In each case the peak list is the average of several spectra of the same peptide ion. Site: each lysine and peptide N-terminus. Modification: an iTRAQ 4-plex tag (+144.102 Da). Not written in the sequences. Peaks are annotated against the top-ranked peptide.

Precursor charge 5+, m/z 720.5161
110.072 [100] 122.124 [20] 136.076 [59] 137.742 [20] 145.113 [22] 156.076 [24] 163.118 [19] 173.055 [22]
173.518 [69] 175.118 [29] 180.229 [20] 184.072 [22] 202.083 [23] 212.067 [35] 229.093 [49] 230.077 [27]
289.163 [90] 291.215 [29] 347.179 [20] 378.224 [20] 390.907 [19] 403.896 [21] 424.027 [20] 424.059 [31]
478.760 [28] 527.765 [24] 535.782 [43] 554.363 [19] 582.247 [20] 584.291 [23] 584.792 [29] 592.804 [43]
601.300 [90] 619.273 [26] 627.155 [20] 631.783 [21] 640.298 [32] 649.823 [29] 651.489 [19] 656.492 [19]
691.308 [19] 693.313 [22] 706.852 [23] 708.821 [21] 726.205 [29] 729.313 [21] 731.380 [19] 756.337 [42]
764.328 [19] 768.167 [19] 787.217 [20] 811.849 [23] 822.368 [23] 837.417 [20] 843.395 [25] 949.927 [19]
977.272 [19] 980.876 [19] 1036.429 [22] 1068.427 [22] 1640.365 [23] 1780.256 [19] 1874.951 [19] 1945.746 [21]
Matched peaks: Imm-H = 110.072 | Imm-Y = 136.076 | y1 = 175.118 | y2 = 289.163 | b4++ = 378.224 | b6++ = 478.760 | b7++ = 535.782 | b2 = 554.363 | b8-NH3++ = 584.291 | b8-NH3++ isotope = 584.792 | b8++ = 592.804 | y5 = 619.273 | b9++ = 649.823 | b10++ = 706.852 | y6 = 756.337 | y14++ = 811.849 | y18++ = 1036.429
Hits: {"KHSNSNNNNNDGNDYDNDGSLHQHNTDNR": 0.99}
Order not shown by the fragments: K1-H2, S3-N4, S5-N6, G12-Y15, D16-Q23, N25-D27

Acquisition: This sample is of Plasmodium falciparum origin. Frag. method: HCD.